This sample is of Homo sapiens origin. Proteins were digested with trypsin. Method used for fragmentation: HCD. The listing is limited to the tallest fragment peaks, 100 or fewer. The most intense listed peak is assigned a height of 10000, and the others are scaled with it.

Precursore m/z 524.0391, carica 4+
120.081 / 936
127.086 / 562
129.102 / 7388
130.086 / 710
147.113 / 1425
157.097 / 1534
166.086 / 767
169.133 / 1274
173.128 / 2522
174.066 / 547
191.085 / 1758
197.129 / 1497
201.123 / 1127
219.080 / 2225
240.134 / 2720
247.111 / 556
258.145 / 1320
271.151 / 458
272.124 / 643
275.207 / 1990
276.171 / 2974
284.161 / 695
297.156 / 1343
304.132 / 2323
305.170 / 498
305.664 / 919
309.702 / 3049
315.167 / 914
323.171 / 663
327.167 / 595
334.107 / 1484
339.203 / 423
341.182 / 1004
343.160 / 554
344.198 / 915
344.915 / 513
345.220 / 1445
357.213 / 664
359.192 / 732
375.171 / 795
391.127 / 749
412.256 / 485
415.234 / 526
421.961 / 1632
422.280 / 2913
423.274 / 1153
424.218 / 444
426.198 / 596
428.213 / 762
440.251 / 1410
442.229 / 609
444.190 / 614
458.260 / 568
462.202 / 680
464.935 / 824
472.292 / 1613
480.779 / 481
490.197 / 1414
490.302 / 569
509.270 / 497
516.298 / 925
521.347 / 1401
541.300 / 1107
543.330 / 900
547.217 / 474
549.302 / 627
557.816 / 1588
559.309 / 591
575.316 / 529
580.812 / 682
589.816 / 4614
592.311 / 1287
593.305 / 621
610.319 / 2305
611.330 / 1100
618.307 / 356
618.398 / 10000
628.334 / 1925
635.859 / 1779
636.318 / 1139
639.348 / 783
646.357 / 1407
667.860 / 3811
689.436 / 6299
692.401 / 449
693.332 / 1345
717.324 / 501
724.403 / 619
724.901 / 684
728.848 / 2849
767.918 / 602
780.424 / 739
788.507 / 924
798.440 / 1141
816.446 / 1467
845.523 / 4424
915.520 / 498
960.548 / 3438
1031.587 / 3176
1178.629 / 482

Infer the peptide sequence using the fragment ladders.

The neutral mass calculated from the precursor m/z 524.0391 and charge 4+ is 2092.127 Da.

Series: y; read from: C-terminus; start: water plus a proton (19.018):
y1 147.113: +128.095 = K
y2 275.207: +128.094 = K
y3 422.280: +147.073 = F
y4 521.347: +99.067 = V
y5 618.398: +97.051 = P
y6 689.436: +71.038 = A
y7 788.507: +99.071 = V
y8 845.523: +57.016 = G
y9 960.548: +115.025 = D
y10 1031.587: +71.039 = A
y11 1178.629: +147.042 = M(+15.99)
From the final y ion to the whole peptide (MH+): 914.51 = an unassigned stretch

b ladder, read from the N-terminal end, beginning with a proton (1.007):
b2 258.145: +257.138 = perhaps E + K, or R + T (order unknown)
b3 359.192: +101.047 = T
b4 458.260: +99.068 = V
b5 559.309: +101.049 = T
b(n) 816.446: +257.137 = perhaps E + K, or R + T (order unknown)
b(n) 915.520: +99.074 = V

Reading, N- to C-terminus: [257.138]TVT[257.137]VM[Oxidation]ADGVAPVFKK (unresolved stretches are given as masses).

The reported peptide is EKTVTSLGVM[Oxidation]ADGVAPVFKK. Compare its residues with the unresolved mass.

257.138: EK, 257.138 by calculation
257.137: SLG, 257.138 by calculation
Calculated mass 2092.124 Da; observed 2092.127 Da.

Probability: 99%
Assignments: 618.398 = y5, 129.102 = y1-H2O, 689.436 = y6, 589.816 = y11 2+, 845.523 = y8, 667.860 = y13 2+, 960.548 = y9, 1031.587 = y10, 309.702 = y5 2+, 276.171 = int(FK), 422.280 = y3, 240.134 = b2-H2O, 173.128 = int(TV-CO), 304.132 = int(GVM[Oxidation]), 219.080 = int(M[Oxidation]A), 275.207 = y2, 628.334 = b6-H2O, 635.859 = y13-CH4SO 2+, 191.085 = int(M[Oxidation]A-CO), 472.292 = int(PVFK), 557.816 = y11-CH4SO 2+, 157.097 = int(GV), 197.129 = int(PV), 334.107 = int(M[Oxidation]AD), 816.446 = b8, 345.220 = y6 2+, 147.113 = y1, 440.251 = b4-H2O, 521.347 = y4, 258.145 = b2, 169.133 = int(PV-CO), 798.440 = b8-H2O, 201.123 = int(TV), 541.300 = b5-H2O, 341.182 = b3-H2O, 120.081 = imm. F, 516.298 = y10 2+, 788.507 = y7, 344.198 = int(PVF), 375.171 = int(GVM[Oxidation]A), 639.348 = y12 2+, 391.127 = int(M[Oxidation]ADG), 359.192 = b3, 130.086 = y1-NH3, 724.901 = y14 2+ isotope, 580.812 = y11-H2O 2+, 357.213 = int(SLGV), 272.124 = int(DGV), 724.403 = y14 2+, 767.918 = y15 2+, 559.309 = b5, 458.260 = b4, 247.111 = int(VM[Oxidation]), 343.160 = int(ADGV), 415.234 = int(APVF), 915.520 = b9, 1178.629 = y11, 480.779 = y9 2+, 271.151 = b5-H2O 2+, 692.401 = y14-CH4SO 2+